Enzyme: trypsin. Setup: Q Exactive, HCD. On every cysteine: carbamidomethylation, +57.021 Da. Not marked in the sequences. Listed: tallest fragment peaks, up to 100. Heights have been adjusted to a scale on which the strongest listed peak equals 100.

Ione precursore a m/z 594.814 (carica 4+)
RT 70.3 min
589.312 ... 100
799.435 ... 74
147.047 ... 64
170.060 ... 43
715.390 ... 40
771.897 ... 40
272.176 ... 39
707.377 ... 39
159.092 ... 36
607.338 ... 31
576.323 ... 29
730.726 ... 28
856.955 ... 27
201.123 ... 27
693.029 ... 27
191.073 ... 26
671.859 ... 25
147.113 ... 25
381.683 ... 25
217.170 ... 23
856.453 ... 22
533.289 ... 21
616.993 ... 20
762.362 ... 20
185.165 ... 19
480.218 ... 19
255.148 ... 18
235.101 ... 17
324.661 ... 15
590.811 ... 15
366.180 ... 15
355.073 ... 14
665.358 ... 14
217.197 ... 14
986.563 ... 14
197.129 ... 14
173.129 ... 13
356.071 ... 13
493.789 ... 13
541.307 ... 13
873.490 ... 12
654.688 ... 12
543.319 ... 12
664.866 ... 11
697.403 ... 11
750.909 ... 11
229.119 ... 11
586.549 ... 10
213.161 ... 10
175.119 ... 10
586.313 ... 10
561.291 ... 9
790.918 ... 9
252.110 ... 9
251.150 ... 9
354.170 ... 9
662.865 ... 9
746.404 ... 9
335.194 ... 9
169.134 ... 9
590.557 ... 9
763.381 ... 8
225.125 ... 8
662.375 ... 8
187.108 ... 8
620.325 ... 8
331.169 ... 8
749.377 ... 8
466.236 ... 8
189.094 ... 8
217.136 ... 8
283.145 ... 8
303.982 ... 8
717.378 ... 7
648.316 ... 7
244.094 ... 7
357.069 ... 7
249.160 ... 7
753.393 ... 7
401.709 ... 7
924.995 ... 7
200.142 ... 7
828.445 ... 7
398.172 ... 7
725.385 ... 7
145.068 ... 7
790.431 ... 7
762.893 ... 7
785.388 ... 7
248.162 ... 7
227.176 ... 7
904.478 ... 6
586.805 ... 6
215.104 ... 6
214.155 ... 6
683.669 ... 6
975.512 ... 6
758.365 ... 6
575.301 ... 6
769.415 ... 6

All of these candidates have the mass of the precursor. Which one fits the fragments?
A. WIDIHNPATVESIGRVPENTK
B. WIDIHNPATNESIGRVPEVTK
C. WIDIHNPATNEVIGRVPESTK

It's C: WIDIHNPATNEVIGRVPESTK.

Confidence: very high
What each peak is:
147.113: y1
248.162: y2
335.194: y3
561.291: y5
873.490: y8
986.563: y9
493.789: y9(2+)
543.319: y10(2+)
664.866: y12(2+)
715.390: y13(2+)
750.909: y14(2+)
799.435: y15(2+)
533.289: y15(3+)
856.453: y16(2+)
616.993: y17(3+)
654.688: y18(3+)
693.029: y19(3+)
730.726: y20(3+)
790.431: y15-H2O(2+)
790.918: y15-NH3(2+)
762.362: b6-NH3
381.683: b6-NH3(2+)
771.897: b14-H2O(2+)
272.176: a2
590.557: precursor-NH3(4+)
366.180: int(DIH)
159.092: immonium W
590.811: precursor-NH3(4+) 13C
856.955: y16(2+) 13C